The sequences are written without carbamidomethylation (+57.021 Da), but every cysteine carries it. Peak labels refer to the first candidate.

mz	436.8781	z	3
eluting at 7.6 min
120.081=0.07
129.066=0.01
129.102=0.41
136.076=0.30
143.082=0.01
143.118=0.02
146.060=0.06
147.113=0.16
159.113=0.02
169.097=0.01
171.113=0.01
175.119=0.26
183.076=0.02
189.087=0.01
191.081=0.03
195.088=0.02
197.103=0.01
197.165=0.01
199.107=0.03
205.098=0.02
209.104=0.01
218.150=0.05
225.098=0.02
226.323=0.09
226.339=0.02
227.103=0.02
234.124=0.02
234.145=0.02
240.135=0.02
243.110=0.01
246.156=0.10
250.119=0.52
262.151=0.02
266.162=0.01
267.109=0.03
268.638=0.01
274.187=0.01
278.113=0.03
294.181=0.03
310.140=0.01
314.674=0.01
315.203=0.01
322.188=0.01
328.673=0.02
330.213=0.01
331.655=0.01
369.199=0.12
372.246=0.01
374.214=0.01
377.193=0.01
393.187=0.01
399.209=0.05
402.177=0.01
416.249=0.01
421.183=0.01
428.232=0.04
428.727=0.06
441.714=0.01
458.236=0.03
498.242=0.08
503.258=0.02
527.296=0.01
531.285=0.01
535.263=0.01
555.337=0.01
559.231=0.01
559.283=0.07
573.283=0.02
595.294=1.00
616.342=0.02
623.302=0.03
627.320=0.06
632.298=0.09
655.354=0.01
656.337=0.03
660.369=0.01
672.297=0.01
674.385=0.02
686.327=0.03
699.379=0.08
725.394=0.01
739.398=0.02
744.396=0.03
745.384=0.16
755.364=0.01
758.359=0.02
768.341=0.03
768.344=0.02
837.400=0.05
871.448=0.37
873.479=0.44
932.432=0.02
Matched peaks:
175.119  y1
262.151  y2
399.209  y3
268.638  y4 2+
623.302  y5
932.432  y8
573.283  y10 2+
377.193  b3
686.327  b6
136.076  Y immonium
Assignment: YGRPPDSHHSR [90%]
Molecular formula: C55H81N21O17 | Monoisotopic mass: 1307.6119 Da | Observed mass: 1307.612 Da
Likely also present: NYPEGHR/2 at m/z 436.70, with b2 278.113, y3 369.199, y4 498.242, y5 595.294, y6 758.359

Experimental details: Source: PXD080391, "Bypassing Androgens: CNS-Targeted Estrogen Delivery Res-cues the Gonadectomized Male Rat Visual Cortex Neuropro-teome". Organism: Rattus norvegicus. Sample details: strain: Brown Norway; material: visual cortex. Peptides were generated by digestion with trypsin. MS used: Orbitrap Exploris 480.